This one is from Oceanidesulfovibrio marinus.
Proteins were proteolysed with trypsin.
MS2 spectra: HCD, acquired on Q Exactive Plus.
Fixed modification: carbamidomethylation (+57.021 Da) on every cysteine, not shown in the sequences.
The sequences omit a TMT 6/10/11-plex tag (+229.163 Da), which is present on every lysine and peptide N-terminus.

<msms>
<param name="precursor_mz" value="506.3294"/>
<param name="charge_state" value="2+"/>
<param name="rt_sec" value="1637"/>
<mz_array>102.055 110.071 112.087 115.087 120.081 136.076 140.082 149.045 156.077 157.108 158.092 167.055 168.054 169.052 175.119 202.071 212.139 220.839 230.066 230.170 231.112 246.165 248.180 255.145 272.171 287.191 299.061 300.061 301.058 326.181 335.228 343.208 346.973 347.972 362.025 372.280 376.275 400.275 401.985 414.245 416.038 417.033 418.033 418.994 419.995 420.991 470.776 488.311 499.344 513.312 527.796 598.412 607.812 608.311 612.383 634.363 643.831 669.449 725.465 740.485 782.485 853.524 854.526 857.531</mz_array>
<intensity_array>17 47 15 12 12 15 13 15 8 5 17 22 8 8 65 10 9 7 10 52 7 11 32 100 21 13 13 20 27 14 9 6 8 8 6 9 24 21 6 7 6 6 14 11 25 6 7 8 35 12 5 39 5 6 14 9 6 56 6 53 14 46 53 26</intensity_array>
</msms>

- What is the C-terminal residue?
  R (arginine).

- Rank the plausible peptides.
  1) GLVVAAPR (0.99)

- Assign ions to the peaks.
  255.145 y2-NH3
175.119 y1
669.449 b5
740.485 b6
230.170 intact tag
598.412 b4
499.344 b3
400.275 b2
272.171 y2
158.092 y1-NH3
112.087 immonium R-NH3
326.181 y3-NH3
612.383 y6
287.191 b1
513.312 y5
372.280 a2
414.245 y4
343.208 y3
725.465 y7
157.108 y1-H2O

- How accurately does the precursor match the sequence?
  The calculated m/z equals 506.3293; accordingly, the error equals +0.3 ppm.

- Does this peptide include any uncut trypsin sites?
  Zero missed sites.

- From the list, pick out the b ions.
  b1, b2, b3, b4, b5 and b6.